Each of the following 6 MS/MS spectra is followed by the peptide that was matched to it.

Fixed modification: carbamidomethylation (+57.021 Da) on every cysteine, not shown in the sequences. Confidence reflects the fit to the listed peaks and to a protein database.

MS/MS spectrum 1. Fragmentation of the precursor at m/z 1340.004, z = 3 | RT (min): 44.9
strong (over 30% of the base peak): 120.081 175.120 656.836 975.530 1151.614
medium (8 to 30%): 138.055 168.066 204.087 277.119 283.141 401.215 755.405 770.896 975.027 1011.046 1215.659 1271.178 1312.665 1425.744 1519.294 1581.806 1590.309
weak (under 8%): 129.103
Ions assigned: imm F = 120.08 | y1 = 175.12 | internal FE = 277.12 | internal PGQ = 283.14 | y3 = 401.22 | y12(2+) = 656.84 | y7 = 755.41 | y14(2+) = 770.90 | y18(2+) = 975.03 | y18(2+) M+1 = 975.53 | y22(2+) = 1151.61 | y23(2+) = 1215.66 | y24-NH3(2+) = 1271.18 | y12 = 1312.67 | y29-NH3(2+) = 1581.81 | y29(2+) = 1590.31
Suggested sequence: GGDFESFVGSWYQQKPGQAPVLVIDASNERPSGIPER [90%]
Share of listed intensity explained: 83% | Protein: Immmunoglobulin lambda light chain variable region (IGL, A0A0A1E993) | Taxon: Equus caballus | Precursor neutral mass: 4016.990 Da | Order not fixed by the main ion series: G1-V8, G9-Q14, P16-A19, P20-V23, I24-D25, A26-R30, P31-I34, P35-E36

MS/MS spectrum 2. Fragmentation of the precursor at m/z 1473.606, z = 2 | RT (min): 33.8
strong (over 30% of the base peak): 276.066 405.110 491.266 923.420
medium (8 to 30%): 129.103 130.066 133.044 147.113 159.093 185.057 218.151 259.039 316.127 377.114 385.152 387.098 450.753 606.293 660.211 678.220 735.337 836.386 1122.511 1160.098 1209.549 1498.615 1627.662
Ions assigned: y1-H2O = 129.10 | a1 = 133.04 | y1 = 147.11 | imm W = 159.09 | y2 = 218.15 | b2 = 276.07 | internal NSGG = 316.13 | a3 = 377.11 | b3-H2O = 387.10 | b3 = 405.11 | y4 = 491.27 | y5 = 606.29 | b5-H2O = 660.21 | b5 = 678.22 | y6 = 735.34 | y7 = 836.39 | y8 = 923.42 | y10 = 1122.51 | y11 = 1209.55 | y13 = 1498.62 | y14 = 1627.66
Suggested sequence: CDEWSVNSGGNIECESAQSTEDCIAK [99%]
Share of listed intensity explained: 88% | Precursor neutral mass: 2945.197 Da | Order not fixed by the main ion series: C1-D2, W4-S5, V6-I12, C14-E15, A17-Q18, C23-I24

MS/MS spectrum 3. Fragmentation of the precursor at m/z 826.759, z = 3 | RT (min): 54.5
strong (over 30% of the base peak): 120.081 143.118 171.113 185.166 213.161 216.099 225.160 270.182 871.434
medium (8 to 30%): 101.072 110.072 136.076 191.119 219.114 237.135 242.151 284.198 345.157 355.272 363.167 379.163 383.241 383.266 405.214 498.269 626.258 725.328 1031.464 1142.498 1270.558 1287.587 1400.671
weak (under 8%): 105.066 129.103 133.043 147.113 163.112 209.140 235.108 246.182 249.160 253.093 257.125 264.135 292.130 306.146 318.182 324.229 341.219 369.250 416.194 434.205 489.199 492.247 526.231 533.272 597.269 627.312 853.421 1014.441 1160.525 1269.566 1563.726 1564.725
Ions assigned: imm Q = 101.07 | imm H = 110.07 | imm F = 120.08 | y1-H2O = 129.10 | imm C(cam) = 133.04 | imm Y = 136.08 | a2 = 143.12 | y1 = 147.11 | b2 = 171.11 | internal LV-CO = 185.17 | internal AF-CO = 191.12 | internal HV-CO = 209.14 | internal LV = 213.16 | internal SQ = 216.10 | internal AF = 219.11 | internal FS = 235.11 | internal HV = 237.14 | internal LQ = 242.15 | y2 = 246.18 | internal DH = 253.09 | internal QQ = 257.13 | internal QY-CO = 264.14 | b3 = 270.18 | internal LVA = 284.20 | internal QY = 292.13 | internal AFS = 306.15 | internal VAF = 318.18 | internal FSQ-H2O = 345.16 | a4 = 355.27 | internal FSQ = 363.17 | internal SQY = 379.16 | y3 = 383.24 | b4 = 383.27 | internal QYL = 405.21 | internal AFSQ = 434.21 | internal PFED = 489.20 | internal SQYL = 492.25 | y4 = 498.27 | internal FSQY = 526.23 | internal QYLQ = 533.27 | internal PFEDH = 626.26 | y5 = 627.31 | internal PFEDHV = 725.33 | y7-H2O = 853.42 | y7 = 871.43 | y8-NH3 = 1014.44 | y8 = 1031.46 | y9-NH3 = 1142.50 | y10-H2O = 1269.57 | y10-NH3 = 1270.56 | y10 = 1287.59 | y11 = 1400.67 | y12 = 1563.73 | y12 M+1 = 1564.73
Suggested sequence: GLVLVAFSQYLQQCPFEDHVK [99%]
Share of listed intensity explained: 91% | Protein: Albumin (ALB, P35747) | Taxon: Equus caballus | Precursor neutral mass: 2477.255 Da | Order not fixed by the main ion series: G1-L2, V5-Q9, P15-F16

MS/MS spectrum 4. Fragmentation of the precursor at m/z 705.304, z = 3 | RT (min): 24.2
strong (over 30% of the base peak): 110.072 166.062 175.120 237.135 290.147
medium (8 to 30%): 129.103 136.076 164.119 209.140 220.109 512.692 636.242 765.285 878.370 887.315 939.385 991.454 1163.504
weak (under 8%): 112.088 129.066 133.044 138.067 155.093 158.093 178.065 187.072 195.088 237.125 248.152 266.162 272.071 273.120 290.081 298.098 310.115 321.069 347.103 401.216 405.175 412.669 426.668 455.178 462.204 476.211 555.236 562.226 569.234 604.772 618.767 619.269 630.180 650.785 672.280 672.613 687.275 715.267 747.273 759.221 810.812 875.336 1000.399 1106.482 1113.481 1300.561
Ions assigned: imm H = 110.07 | imm R-NH3 = 112.09 | imm C(cam) = 133.04 | y1-NH3 = 158.09 | y1 = 175.12 | internal AD = 187.07 | internal HG = 195.09 | a2 = 209.14 | b2 = 237.14 | internal HK = 266.16 | internal EC-H2O = 272.07 | y2-NH3 = 273.12 | internal EC = 290.08 | y2 = 290.15 | internal CH = 298.10 | y5-NH3(2+) = 310.12 | internal CC = 321.07 | internal CAD = 347.10 | y3 = 405.18 | y4 = 476.21 | internal HKEC = 555.24 | b9(2+) = 562.23 | b10(2+) = 618.77 | b10(2+) M+1 = 619.27 | y5 = 636.24 | y11(2+) = 650.79 | y16(3+) = 672.28 | y16(3+) M+1 = 672.61 | y6-H2O = 747.27 | y6 = 765.29 | y13(2+) = 810.81 | y14(2+) = 875.34 | y7 = 878.37 | y15(2+) = 939.39 | y8 = 991.45 | y9 = 1106.48 | y10 = 1163.50 | y11 = 1300.56
Suggested sequence: VHKECCHGDLLECADDR [99%]
Share of listed intensity explained: 70% | Precursor neutral mass: 2112.890 Da | Order not fixed by the main ion series: none

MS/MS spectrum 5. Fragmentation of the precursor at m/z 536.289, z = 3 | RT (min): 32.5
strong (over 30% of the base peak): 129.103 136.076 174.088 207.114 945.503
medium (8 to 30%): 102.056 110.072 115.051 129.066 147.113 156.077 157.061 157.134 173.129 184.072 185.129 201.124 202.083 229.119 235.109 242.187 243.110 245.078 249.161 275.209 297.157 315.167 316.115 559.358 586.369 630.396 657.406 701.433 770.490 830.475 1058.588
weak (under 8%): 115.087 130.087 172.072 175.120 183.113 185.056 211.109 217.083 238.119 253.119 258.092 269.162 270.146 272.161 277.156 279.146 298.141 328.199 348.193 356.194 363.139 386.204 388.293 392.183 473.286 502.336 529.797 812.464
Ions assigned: imm E = 102.06 | internal AG = 129.07 | y1-H2O = 129.10 | y1-NH3 = 130.09 | imm Y = 136.08 | y1 = 147.11 | internal IA-CO = 157.13 | internal GN = 172.07 | internal SI-CO = 173.13 | a2 = 174.09 | internal SI-H2O = 183.11 | b2-H2O = 184.07 | b2-NH3 = 185.06 | internal IA = 185.13 | internal SI = 201.12 | b2 = 202.08 | internal AY-CO = 207.11 | internal DE-CO = 217.08 | internal LD = 229.12 | internal AY = 235.11 | internal LK = 242.19 | internal AGN = 243.11 | internal DE = 245.08 | internal YL-CO = 249.16 | internal SIA = 272.16 | y2 = 275.21 | internal YL = 277.16 | b3-H2O = 297.16 | b3-NH3 = 298.14 | b3 = 315.17 | internal DEA = 316.12 | internal IAY = 348.19 | internal AGNL = 356.19 | b4 = 386.20 | y3 = 388.29 | internal YLD = 392.18 | y4 = 502.34 | y10(2+) = 529.80 | y5 = 559.36 | y6 = 630.40 | y7 = 701.43 | y8-H2O = 812.46 | y8 = 830.48 | y9 = 945.50 | y10 = 1058.59
Suggested sequence: NSIAYLDEAAGNLKK [99%]
Share of listed intensity explained: 80% | Protein: Collagen type II alpha 1 chain (COL2A1, A0A5F5PIB7) | Taxon: Equus caballus | Precursor neutral mass: 1605.845 Da | Order not fixed by the main ion series: N1-S2
Likely also present: LPCSENHLALALNR, 3+, precursor 536.62. Ions: y1 = 175.12 | y4 = 473.29 | y5 = 586.37 | y6 = 657.41 | y7 = 770.49

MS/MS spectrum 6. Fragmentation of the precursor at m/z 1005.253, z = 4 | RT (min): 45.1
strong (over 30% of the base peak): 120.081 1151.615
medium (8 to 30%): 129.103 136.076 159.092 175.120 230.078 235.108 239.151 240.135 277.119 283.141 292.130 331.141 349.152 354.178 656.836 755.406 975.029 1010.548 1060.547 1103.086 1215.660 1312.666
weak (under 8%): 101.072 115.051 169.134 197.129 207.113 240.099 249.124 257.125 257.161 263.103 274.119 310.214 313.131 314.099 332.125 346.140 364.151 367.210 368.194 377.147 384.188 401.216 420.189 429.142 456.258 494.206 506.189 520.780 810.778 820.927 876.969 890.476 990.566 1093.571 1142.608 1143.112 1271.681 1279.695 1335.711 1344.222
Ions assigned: imm Q = 101.07 | b2 = 115.05 | imm F = 120.08 | imm Y = 136.08 | imm W = 159.09 | internal PV-CO = 169.13 | y1 = 175.12 | internal PV = 197.13 | internal SF-CO = 207.11 | b3 = 230.08 | internal SF = 235.11 | internal FE-CO = 249.12 | internal QQ = 257.13 | internal QK = 257.16 | internal DF = 263.10 | internal SW = 274.12 | internal FE = 277.12 | internal PGQ = 283.14 | internal YQ = 292.13 | internal PVL = 310.21 | internal GSW-H2O = 313.13 | internal GSW = 331.14 | internal FES-H2O = 346.14 | a4 = 349.15 | internal PGQA = 354.18 | internal FES = 364.15 | b4 = 377.15 | y3-NH3 = 384.19 | y3 = 401.22 | internal YQQ = 420.19 | y8(2+) = 456.26 | internal GSWY = 494.21 | b5 = 506.19 | y9(2+) = 520.78 | y12(2+) = 656.84 | y7 = 755.41 | y23(3+) = 810.78 | y16(2+) = 876.97 | y18(2+) = 975.03 | y19(2+) = 1010.55 | y29(3+) = 1060.55 | y30(3+) = 1093.57 | y21(2+) = 1103.09 | y22-NH3(2+) = 1143.11 | y22(2+) = 1151.62 | y23(2+) = 1215.66 | y24(2+) = 1279.70 | y12 = 1312.67
Suggested sequence: GGDFESFVGSWYQQKPGQAPVLVIDASNERPSGIPER [99%]
Share of listed intensity explained: 83% | Protein: Immmunoglobulin lambda light chain variable region (IGL, A0A0A1E993) | Taxon: Equus caballus | Precursor neutral mass: 4016.983 Da | Order not fixed by the main ion series: S6-F7, G9-Q13, G17-Q18, P20-V21, L22-D25, A26-N28, P31-I34, P35-E36

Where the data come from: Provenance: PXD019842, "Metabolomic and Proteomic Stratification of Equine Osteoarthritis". The sample is from Equus caballus. Synovial fluid from horses with varying osteoarthritis severity was analysed by label-free proteomics, both native and after ProteoMiner depletion. The study aims to find protein markers that stratify osteoarthritis severity. Proteins were subjected to digestion with trypsin. Instrument = Q Exactive.